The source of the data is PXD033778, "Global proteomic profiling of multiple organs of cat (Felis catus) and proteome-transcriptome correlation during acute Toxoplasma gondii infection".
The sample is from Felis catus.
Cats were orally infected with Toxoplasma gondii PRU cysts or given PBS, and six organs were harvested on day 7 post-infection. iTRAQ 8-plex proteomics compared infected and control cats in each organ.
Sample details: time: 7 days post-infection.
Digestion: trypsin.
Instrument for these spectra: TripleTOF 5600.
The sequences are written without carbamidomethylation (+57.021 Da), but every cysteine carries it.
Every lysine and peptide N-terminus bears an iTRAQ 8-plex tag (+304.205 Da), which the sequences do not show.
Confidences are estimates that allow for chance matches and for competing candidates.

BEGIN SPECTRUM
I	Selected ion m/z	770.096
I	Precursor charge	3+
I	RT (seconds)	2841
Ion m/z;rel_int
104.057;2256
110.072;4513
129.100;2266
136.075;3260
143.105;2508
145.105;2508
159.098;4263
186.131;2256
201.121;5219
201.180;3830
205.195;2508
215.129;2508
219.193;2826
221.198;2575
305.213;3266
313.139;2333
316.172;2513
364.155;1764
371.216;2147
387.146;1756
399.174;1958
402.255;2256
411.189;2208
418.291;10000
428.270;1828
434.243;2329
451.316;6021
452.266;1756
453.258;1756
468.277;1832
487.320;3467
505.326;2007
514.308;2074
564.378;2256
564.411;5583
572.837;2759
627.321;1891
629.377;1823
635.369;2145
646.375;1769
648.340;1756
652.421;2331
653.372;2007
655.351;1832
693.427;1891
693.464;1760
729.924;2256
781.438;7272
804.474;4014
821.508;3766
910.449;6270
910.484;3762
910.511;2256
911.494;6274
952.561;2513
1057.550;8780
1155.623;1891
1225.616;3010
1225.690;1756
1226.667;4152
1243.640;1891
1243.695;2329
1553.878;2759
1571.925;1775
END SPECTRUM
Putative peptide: ISFEEFVSLMQELK - 99%
Modifications: only the fixed ones
Molecular formula: C92[13C]14H170N22[15N]2O30S
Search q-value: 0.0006
Source protein: Plastin 1 (PLS1, A0ABI7YV17)
Residues: 164-177
Taxon: Felis catus
Order not fixed by the main ion series: F3-E4, V7-S8, Q11-E12
Assigned peaks:
mz,ion
418.291,b1
1057.550,b6
781.438,b4
451.316,y1
564.411,y2
804.474,y4-NH3
821.508,y4
910.484,b5
487.320,b2-H2O
305.213,cleaved tag
1225.616,b8-H2O
952.561,y5
402.255,y4-H2O²⁺
505.326,b2
1243.640,b8